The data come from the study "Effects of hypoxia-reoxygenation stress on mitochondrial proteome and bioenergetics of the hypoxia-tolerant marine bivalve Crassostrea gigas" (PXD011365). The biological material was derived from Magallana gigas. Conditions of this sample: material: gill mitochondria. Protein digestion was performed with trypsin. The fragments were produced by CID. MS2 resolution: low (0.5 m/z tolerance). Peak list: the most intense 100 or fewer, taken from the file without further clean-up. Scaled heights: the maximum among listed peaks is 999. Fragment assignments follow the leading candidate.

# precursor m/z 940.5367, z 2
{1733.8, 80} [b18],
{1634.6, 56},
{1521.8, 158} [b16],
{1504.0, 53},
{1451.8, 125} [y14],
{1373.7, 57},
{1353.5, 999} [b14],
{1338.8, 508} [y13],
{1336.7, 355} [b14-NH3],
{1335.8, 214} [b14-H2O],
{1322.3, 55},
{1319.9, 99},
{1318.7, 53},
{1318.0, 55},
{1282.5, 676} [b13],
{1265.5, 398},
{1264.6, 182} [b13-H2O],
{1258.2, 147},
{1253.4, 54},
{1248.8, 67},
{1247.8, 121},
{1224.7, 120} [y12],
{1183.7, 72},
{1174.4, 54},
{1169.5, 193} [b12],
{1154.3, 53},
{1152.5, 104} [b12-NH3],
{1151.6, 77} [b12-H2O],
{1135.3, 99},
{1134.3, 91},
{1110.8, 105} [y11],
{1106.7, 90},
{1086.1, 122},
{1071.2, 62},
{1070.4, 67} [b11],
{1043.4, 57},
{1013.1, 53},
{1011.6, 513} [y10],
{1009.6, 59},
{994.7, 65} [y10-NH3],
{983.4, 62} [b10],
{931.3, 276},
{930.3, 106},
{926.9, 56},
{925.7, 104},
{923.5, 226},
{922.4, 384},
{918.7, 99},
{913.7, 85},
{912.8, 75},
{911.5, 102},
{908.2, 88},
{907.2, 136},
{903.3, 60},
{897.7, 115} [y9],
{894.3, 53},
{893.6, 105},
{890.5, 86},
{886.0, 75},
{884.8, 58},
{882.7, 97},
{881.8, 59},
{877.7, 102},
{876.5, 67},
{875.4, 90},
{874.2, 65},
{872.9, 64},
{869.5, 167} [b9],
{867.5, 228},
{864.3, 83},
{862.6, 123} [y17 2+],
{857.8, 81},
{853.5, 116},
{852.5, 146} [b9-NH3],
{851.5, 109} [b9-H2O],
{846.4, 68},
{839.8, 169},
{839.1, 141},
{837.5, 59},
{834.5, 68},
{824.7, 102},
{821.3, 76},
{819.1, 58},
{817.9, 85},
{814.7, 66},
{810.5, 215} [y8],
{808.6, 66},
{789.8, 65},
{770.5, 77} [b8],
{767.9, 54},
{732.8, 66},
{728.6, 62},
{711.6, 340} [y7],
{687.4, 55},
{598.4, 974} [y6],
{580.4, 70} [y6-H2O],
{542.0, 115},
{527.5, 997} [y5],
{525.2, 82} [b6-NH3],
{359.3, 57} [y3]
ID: GVSNAINNVNSVIAPALVK [0.99]
Mods: none
Bonds covered: 13 of 18
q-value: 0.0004